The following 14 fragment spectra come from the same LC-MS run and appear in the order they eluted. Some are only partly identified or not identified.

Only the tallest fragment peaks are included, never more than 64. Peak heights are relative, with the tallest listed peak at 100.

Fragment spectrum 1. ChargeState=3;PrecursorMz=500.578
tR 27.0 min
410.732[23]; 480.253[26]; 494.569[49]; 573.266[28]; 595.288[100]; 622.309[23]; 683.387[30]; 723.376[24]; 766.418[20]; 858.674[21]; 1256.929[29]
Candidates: {"QQVEEYKDFASR": 0.90}
Assigned peaks:
595.288 y5
494.569 parent-H2O+++
480.253 y4
723.376 y6
622.309 y10++

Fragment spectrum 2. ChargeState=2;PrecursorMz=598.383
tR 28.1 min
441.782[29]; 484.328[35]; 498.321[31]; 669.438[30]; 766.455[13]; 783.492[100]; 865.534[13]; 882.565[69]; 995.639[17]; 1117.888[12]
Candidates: {"SLLVNGKPVIR": 0.99}
Assigned peaks:
783.492 y7
882.565 y8
484.328 y4
498.321 y9++
669.438 y6
441.782 y8++
995.639 y9
766.455 y7-NH3
865.534 y8-NH3

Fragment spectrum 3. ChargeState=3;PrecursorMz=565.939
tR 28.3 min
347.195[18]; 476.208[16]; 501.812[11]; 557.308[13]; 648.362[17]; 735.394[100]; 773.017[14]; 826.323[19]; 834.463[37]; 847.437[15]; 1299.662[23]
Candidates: {"TTTGDEEQVSSTLAEK": 0.90}
Assigned peaks:
735.394 y7
834.463 y8
347.195 y3
648.362 y6

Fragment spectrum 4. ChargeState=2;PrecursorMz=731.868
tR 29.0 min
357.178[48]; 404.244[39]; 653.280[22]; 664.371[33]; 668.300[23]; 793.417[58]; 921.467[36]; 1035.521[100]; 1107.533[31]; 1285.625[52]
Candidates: {"IGADANQELM[Oxidation]SGIK": 0.90}
Assigned peaks:
1035.521 y9
793.417 y7
357.178 b4
404.244 y4
921.467 y8
664.371 y6
653.280 b7-NH3

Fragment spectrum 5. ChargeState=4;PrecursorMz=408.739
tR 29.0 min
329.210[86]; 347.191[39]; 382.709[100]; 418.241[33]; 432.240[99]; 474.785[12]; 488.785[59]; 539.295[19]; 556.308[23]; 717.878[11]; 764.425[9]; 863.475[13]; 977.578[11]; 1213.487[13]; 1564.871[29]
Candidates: {"KQEGLHAVIVEVGPR": 0.90}
Assigned peaks:
382.709 b7++
432.240 b8++
488.785 b9++
347.191 b6++
556.308 b5
539.295 y5-H2O
863.475 b8

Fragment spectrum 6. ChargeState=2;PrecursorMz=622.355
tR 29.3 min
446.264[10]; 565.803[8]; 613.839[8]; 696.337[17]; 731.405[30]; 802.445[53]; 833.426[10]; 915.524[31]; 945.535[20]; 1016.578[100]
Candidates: {"VQTLAEGVTVAR": 0.90}
Assigned peaks:
1016.578 y10
802.445 y8
915.524 y9
731.405 y7
446.264 y4
613.839 parent-NH3++

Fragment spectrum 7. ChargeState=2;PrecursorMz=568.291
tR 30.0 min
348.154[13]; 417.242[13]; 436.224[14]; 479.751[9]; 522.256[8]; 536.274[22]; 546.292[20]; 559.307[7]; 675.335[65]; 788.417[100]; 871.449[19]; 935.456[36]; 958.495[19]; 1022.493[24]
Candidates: {"LSM[Oxidation]LEEIER": 0.99}
Assigned peaks:
788.417 y6
675.335 y5
935.456 y7
1022.493 y8
546.292 y4
958.495 y8-CH4SO
417.242 y3
348.154 b3

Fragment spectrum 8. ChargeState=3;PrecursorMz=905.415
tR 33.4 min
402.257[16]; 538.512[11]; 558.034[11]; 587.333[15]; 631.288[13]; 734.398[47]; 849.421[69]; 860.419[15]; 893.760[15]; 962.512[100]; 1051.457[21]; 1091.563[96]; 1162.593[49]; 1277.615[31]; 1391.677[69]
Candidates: {"IGM[Oxidation]GGGAASSM[Oxidation]VSGQNDAELDFNAVQR": 0.90}
Assigned peaks:
962.512 y8
1091.563 y9
849.421 y7
1391.677 y12
1162.593 y10
734.398 y6
1277.615 y11
1051.457 b12
587.333 y5
631.288 b8

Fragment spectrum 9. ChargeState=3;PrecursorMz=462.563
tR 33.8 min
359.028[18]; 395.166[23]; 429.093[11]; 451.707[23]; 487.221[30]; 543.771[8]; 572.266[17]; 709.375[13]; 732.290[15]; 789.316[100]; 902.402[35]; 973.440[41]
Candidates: {"DALIALGC[Carbamidomethyl]MEHR": 0.99}
Assigned peaks:
789.316 y6
973.440 y8
902.402 y7
487.221 y8++
451.707 y7++
395.166 y6++
572.266 y4
732.290 y5
543.771 y9++

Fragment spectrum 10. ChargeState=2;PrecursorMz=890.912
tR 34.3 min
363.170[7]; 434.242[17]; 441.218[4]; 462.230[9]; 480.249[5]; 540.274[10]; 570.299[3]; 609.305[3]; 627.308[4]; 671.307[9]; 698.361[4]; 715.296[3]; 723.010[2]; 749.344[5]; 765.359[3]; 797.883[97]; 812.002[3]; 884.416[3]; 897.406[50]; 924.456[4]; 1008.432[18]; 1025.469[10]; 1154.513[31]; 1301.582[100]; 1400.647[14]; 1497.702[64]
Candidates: {"EGPPVFEQPEMTYEK": 0.99}
Assigned peaks:
1301.582 y10
797.883 y13++
1497.702 y12
897.406 y7
1154.513 y9
1008.432 y8-NH3
1400.647 y11
1025.469 y8
540.274 y4
671.307 y5
363.170 b4-H2O
480.249 b5
749.344 y12++
627.308 b6
884.416 b8
570.299 int(PPVFE)
609.305 b6-H2O

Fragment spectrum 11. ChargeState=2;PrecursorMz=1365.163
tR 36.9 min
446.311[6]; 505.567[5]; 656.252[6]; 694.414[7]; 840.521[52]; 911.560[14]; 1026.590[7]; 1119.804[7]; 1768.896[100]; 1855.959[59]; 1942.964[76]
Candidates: {"EVNDSELSSPSSDNLEDAPPSISLVK": 0.60, "something unlisted": 0.40}
Assigned peaks:
1768.896 y17
1942.964 y19
1855.959 y18
840.521 y8
911.560 y9
1026.590 y10
656.252 b6-H2O

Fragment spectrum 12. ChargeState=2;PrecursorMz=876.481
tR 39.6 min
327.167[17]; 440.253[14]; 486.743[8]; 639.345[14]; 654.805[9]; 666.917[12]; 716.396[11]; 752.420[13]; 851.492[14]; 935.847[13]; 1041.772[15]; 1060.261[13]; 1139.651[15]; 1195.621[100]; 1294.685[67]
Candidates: {"ISASVVGSAEVIEYISK": 0.90}
Assigned peaks:
1195.621 y11
1294.685 y12
639.345 y5
851.492 y7
440.253 b5-H2O
752.420 y6

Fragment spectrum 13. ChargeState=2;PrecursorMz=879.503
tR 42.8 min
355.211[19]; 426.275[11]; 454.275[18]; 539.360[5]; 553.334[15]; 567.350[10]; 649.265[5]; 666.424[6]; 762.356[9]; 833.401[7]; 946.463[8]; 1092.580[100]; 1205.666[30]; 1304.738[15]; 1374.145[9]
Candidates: {"VPTGVVIPFGSMELALK": 0.60, "something unlisted": 0.40}
Assigned peaks:
1092.580 y10
1205.666 y11
454.275 b5
1304.738 y12
553.334 b6
426.275 a5
567.350 int(PTGVVI)
666.424 b7
649.265 int(PFGSME)

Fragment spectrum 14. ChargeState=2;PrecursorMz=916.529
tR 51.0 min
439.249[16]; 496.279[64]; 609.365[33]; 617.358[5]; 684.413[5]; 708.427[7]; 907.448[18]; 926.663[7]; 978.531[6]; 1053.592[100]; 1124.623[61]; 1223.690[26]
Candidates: {"[Gln->pyro-Glu]-QTLLGLVAPPELVEELK": 0.90}
Assigned peaks:
1053.592 y9
496.279 b5
1124.623 y10
609.365 b6
1223.690 y11
439.249 b4
708.427 b7
617.358 y5

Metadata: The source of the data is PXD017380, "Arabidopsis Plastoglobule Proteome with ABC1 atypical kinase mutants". Biological source: Arabidopsis thaliana. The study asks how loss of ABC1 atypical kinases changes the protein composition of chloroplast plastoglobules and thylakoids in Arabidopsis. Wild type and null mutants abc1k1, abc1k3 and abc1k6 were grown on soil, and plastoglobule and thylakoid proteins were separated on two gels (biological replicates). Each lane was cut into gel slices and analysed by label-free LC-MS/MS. Sample conditions: strain: Col-0; time: 2.5 weeks growth; medium: soil, 16 hour photoperiod. Cleavage enzyme: trypsin. Instrument | Q Exactive.